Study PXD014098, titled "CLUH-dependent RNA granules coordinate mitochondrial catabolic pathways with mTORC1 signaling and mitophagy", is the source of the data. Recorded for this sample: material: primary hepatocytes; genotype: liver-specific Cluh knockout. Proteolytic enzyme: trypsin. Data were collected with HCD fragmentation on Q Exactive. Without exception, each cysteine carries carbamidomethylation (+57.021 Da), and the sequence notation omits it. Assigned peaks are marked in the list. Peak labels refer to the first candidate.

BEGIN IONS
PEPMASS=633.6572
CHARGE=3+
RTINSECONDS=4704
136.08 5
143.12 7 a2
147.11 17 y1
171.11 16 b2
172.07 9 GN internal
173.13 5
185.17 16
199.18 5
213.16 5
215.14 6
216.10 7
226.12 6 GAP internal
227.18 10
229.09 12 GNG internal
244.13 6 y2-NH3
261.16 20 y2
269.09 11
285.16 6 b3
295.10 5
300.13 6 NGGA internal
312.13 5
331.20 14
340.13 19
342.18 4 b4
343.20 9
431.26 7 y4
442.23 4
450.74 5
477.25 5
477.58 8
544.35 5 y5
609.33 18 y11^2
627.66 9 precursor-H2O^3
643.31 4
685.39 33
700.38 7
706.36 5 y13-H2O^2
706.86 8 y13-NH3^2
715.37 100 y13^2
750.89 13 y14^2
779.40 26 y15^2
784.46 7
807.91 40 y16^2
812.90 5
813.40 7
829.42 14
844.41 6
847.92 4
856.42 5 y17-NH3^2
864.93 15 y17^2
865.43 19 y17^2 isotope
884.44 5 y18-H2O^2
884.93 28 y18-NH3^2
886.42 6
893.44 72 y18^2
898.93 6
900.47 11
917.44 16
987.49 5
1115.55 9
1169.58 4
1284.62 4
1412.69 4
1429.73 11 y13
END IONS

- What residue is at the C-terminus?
  K, that is, lysine.

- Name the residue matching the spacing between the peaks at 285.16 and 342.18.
  They sit 57.02 apart, and that matches glycine (G) (residue mass 57.02).

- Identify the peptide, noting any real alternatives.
  IGNGGAPDTTARDELGLNK
Reliability: confident

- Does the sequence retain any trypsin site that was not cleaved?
  Cleavage did not occur after R12; the total is 1.